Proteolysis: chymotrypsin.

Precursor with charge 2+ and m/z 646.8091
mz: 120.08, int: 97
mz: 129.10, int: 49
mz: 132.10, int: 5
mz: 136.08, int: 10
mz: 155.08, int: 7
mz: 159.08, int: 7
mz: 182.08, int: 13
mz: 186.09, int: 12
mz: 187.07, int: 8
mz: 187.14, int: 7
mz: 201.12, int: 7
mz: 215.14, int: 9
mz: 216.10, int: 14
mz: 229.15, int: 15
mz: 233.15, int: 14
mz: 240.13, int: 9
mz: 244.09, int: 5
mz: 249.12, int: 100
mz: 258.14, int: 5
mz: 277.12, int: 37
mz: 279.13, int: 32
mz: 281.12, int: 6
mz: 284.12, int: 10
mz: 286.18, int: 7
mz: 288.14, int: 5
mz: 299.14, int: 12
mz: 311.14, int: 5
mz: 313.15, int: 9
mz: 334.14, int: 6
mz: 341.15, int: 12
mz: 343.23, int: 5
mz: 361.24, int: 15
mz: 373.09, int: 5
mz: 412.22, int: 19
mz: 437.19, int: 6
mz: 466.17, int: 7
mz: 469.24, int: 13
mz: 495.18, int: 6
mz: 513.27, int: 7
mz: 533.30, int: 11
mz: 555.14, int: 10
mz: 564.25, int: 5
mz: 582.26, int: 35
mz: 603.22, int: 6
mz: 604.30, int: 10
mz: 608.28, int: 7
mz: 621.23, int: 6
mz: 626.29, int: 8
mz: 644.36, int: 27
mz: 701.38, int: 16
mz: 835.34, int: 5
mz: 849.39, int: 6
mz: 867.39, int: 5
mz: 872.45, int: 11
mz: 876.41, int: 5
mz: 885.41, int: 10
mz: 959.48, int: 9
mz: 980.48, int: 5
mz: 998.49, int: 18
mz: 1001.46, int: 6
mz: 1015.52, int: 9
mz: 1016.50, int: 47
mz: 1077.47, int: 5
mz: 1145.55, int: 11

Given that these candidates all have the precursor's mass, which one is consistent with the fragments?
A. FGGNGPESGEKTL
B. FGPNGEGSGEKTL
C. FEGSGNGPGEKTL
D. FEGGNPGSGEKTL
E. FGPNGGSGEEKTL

Choose C, FEGSGNGPGEKTL. In terms of matched b and y ions, the counts are 4 for A, 4 for B, 11 for C, 8 for D and 4 for E.

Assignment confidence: secure
Labelled peaks:
Imm-F 120.08
y1 132.10
internal GP 155.08
internal EG-CO 159.08
internal EG 187.07
y2-H2O 215.14
y2 233.15
internal EK-H2O 240.13
a2 249.12
internal EK 258.14
b2 277.12
internal PGE 284.12
b3 334.14
internal GPGE 341.15
y3-H2O 343.23
y3 361.24
internal PGEK 412.22
internal PGEKT 513.27
y6 644.36
y7 701.38
y9 872.45
y10 959.48
y11-H2O 998.49
y11 1016.50
y12 1145.55